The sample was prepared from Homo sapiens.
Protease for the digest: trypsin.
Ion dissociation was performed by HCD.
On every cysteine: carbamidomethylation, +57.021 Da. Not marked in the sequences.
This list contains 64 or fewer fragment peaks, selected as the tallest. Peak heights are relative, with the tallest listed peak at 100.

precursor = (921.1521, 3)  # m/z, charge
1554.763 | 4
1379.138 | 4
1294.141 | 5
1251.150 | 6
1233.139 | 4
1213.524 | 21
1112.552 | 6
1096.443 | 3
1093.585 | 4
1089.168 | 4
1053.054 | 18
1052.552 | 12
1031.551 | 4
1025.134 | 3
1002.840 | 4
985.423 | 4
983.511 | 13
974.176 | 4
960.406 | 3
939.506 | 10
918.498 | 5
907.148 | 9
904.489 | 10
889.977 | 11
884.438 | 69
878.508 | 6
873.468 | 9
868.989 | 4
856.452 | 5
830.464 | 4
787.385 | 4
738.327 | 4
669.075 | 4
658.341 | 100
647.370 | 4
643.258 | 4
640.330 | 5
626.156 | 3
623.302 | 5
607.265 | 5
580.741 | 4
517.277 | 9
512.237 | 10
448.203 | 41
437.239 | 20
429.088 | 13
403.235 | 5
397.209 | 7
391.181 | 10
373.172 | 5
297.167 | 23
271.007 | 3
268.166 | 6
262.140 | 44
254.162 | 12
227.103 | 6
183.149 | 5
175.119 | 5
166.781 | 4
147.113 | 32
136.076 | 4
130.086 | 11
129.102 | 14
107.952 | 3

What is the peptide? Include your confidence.
(carb)-PRPPRPEPPPGLMALEVPEPLGEDK (high, 99%)

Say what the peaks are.
147.113: y1, 262.140: y2, 391.181: y3, 448.203: y4, 658.341: y6, 787.385: y7, 884.438: y8, 983.511: y9, 1112.552: y10, 1233.139: y23(2+), 297.167: b2, 647.370: b5, 873.468: b7, 437.239: b7(2+), 889.977: b16(2+), 939.506: b17(2+), 1052.552: b19(2+), 129.102: y1-H2O, 130.086: y1-NH3, 373.172: y3-H2O, 640.330: y6-H2O, 856.452: b7-NH3, 227.103: internal-PE, 254.162: internal-RP, 268.166: internal-PGL, 397.209: internal-EPLG, 512.237: internal-PLGED, 623.302: internal-PEPLGE, 1053.054: b19(2+) isotope